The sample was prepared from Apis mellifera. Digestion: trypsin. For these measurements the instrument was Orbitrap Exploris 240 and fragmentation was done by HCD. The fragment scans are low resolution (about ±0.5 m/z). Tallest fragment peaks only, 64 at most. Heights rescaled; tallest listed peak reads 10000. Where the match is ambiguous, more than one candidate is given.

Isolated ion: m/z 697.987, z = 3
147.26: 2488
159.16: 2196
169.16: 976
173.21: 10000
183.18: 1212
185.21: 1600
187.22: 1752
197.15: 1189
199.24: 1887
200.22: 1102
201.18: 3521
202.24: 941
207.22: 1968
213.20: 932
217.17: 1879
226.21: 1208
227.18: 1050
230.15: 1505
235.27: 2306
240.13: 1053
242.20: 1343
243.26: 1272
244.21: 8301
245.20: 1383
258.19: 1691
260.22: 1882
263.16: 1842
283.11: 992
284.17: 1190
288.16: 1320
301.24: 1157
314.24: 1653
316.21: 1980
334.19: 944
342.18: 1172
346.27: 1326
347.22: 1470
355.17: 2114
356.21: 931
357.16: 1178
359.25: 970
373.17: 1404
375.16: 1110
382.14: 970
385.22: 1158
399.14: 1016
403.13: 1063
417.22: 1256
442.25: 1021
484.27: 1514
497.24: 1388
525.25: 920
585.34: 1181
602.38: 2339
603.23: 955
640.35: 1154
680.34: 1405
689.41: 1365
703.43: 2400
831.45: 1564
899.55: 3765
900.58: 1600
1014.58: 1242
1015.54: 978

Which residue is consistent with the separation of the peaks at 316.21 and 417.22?
They sit 101.01 apart, and that matches threonine (T) (residue mass 101.05).

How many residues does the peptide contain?
Residue count: 18.

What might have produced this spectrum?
{"SIDTWTGNEEQQTTQEPK": "very strong, 99%"}

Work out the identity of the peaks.
147.26 y1 | 159.16 Imm-W | 173.21 a2 | 183.18 b2-H2O | 201.18 b2 | 226.21 y2-H2O | 244.21 y2 | 288.16 a3 | 316.21 b3 | 373.17 y3 | 417.22 b4 | 484.27 y4-NH3 | 585.34 b5-H2O or y5-NH3 | 602.38 y5 | 703.43 y6 | 831.45 y7

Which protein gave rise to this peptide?
Protein lingerer isoform X1 (LOC413433, A0A7M7L6C8), residues 231 to 248.

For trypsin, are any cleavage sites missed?
No, none.

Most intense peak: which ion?
The peak at m/z 173.21 belongs to a2, i.e. the first 2 residues (SI), charge 1+, minus CO.

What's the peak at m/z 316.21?
m/z 316.21 is b3: the first 3 residues (SID), charge 1+.